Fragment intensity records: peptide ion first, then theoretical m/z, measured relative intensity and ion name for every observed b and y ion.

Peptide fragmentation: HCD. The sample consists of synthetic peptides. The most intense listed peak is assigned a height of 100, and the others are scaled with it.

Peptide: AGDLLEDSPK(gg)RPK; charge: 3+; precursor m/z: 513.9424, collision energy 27
129.066 14 b2
244.093 32 b3
244.166 3 y2
357.177 7 b4
370.232 5 y5 2+
400.267 2 y3
413.748 14 y6 2+
470.261 3 b5
471.262 12 y7 2+
535.783 47 y8 2+
592.325 100 y9 2+
648.867 41 y10 2+
706.381 66 y11 2+
734.891 80 y12 2+
739.457 8 y5
826.489 7 y6
941.516 6 y7
1070.559 5 y8

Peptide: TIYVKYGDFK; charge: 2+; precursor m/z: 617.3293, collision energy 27
147.113 14 y1
215.139 60 b2
294.181 100 y2
378.202 36 b3
379.198 8 y6 2+
409.208 2 y3
428.732 2 y7 2+
466.230 8 y4
477.271 10 b4
510.263 96 y8 2+
566.805 11 y9 2+
605.366 3 b5
629.293 29 y5
757.388 36 y6
768.429 6 b6
825.451 1 b7
856.456 31 y7
940.477 35 b8
1019.520 87 y8
1087.546 2 b9

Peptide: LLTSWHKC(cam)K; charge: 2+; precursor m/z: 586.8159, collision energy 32
147.113 10 y1
227.175 50 b2
307.143 32 y2
328.223 8 b3
379.692 7 y5 2+
415.255 1 b4
423.208 14 y6 2+
435.238 25 y3
473.732 63 y7 2+
513.763 2 b8 2+
530.274 34 y8 2+
572.297 33 y4
738.393 5 b6
758.377 22 y5
845.409 35 y6
866.488 6 b7
946.456 100 y7
1026.519 3 b8
1059.540 10 y8

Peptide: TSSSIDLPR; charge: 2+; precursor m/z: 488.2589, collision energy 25
189.087 43 b2
272.172 14 y2
276.119 3 b3
307.187 5 y5 2+
350.703 2 y6 2+
363.151 3 b4
385.256 13 y3
394.219 8 y7 2+
437.735 4 y8 2+
476.235 2 b5
500.283 50 y4
591.262 2 b6
613.367 27 y5
700.399 37 y6
787.431 100 y7
874.463 13 y8